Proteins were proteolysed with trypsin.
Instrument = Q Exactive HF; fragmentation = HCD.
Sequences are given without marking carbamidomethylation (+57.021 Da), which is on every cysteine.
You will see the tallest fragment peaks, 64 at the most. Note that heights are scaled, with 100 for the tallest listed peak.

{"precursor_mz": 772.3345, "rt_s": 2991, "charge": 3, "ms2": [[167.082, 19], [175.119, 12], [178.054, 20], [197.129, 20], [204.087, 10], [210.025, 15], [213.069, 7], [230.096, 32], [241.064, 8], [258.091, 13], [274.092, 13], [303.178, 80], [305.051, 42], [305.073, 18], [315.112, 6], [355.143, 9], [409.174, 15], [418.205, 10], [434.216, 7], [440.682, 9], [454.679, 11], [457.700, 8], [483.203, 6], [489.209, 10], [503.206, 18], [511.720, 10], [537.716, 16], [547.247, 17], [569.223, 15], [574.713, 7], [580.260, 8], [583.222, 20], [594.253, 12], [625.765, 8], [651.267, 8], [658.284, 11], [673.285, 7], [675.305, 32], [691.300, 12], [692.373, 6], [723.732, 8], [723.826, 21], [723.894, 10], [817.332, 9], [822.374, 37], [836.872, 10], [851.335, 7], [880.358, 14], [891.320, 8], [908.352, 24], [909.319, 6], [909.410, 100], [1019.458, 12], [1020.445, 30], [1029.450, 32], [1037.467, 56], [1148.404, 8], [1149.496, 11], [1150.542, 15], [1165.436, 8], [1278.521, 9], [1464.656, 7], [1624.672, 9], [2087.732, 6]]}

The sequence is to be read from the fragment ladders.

Precursor neutral mass is 2313.982 Da (m/z 772.3345, charge state 3+).

The y series goes from the C-terminus, and its starting value is water plus a proton (19.018):
y1 175.119: +156.101 = R
y2 303.178: +128.059 = Q
y3 418.205: +115.027 = D
y4 547.247: +129.042 = E
y5 675.305: +128.058 = Q
y6 822.374: +147.069 = F
y7 909.410: +87.036 = S
y8 1037.467: +128.057 = Q
y9 1150.542: +113.075 = L/I
y? 1464.656: +314.114 = a gap, not read here
From: last y ion; to: whole peptide (MH+); difference: 850.33 = a gap, not read here

b ladder (N-terminus first), start = proton (1.007):
b2 258.091: +257.084 = a gap that fits C(+57.02) + P, or E + Q (order open)
b3 355.143: +97.052 = P
b? 483.203: +128.060 = a gap that fits Q, or A + G (order open)
b? 691.300: +208.097 = a gap that fits A + H (order open)
b? 851.335: +160.035 = C(+57.02)
b? 908.352: +57.017 = G
b? 1165.436: +257.084 = a gap that fits C(+57.02) + P, or E + Q (order open)
b? 1278.521: +113.085 = L/I

The steps fix (257.084 Da)P(128.060 Da)(208.097 Da)CG(257.084 Da)LQSFQEDQR, where a mass stands for residues that they leave open. Leu and Ile weigh the same, so both are written L.

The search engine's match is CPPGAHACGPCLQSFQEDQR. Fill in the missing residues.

257.084: C(cam)P, 257.083 by calculation
128.060: GA, 128.059 by calculation
208.097: HA, 208.096 by calculation
257.084: PC(cam), 257.083 by calculation
Total: 2313.968 Da calculated, 2313.982 Da from the precursor.

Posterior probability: 99%
Annotation: 909.41 = y7 | 303.18 = y2 | 1037.47 = y8 | 822.37 = y6 | 675.31 = y5 | 1029.45 = y18 2+ | 230.10 = a2 | 1020.45 = y8-NH3 | 908.35 = b9 | 723.83 = y12-H2O 2+ | 583.22 = b11 2+ | 503.21 = b10 2+ | 547.25 = y4 | 1150.54 = y9 | 880.36 = a9 | 258.09 = b2 | 175.12 = y1 | 691.30 = b7 | 1019.46 = y8-H2O | 658.28 = y5-NH3 | 454.68 = b9 2+ | 418.21 = y3 | 1278.52 = b12 | 355.14 = b3 | 1165.44 = b11 | 1464.66 = y12 | 434.22 = int(PGAHA) | 673.29 = b7-H2O | 851.34 = b8 | 315.11 = int(CGP) | 483.20 = b5